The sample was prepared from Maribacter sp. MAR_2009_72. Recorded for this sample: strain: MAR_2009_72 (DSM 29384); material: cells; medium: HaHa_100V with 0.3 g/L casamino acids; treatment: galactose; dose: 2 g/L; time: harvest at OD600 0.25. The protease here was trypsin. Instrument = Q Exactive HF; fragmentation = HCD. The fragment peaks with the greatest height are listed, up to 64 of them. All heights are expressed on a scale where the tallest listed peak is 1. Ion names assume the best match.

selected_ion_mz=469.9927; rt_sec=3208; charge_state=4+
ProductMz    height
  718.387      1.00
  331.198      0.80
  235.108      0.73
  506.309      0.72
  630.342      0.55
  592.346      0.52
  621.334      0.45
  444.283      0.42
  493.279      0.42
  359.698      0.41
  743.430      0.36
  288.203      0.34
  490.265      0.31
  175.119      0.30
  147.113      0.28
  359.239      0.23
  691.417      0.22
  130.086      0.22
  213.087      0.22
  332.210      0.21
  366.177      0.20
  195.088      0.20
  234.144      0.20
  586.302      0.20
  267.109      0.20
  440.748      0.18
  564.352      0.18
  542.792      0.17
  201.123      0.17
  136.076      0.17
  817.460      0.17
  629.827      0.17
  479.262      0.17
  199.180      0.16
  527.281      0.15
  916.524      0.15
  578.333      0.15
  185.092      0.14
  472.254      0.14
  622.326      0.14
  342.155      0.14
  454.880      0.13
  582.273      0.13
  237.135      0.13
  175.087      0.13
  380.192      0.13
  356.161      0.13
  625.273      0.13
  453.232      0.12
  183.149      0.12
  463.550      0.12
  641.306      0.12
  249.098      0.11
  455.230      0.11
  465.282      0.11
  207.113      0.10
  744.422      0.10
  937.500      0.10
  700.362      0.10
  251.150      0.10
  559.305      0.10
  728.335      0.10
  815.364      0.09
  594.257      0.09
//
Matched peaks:
y1 147.113
y2 234.144
y3 331.198
y4 444.283
y5 559.305
y6 630.342
y7 743.430
y8^2 440.748
y9 937.500
y10^2 542.792
y11^2 586.302
y12^2 629.827
b4 490.265
y1-NH3 130.086
b4-H2O 472.254
a2 235.108
internal FGH 342.155
Top hit: DFKVESSFGHIADLPSK [0.99]
Modified residues: none; Chemical formula: C85H129N21O27; Error: +2.7 ppm; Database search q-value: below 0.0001; Stretches of unproven order: D1-V4
Likely co-fragmented peptide: IIEHVVPDFAIR (3+), giving y1 175.119, y2 288.203, y3 359.239, b4 493.279, y4 506.309, b5 592.346, y5 621.334, b6 691.417, y6 718.387, y7 817.460, y8 916.524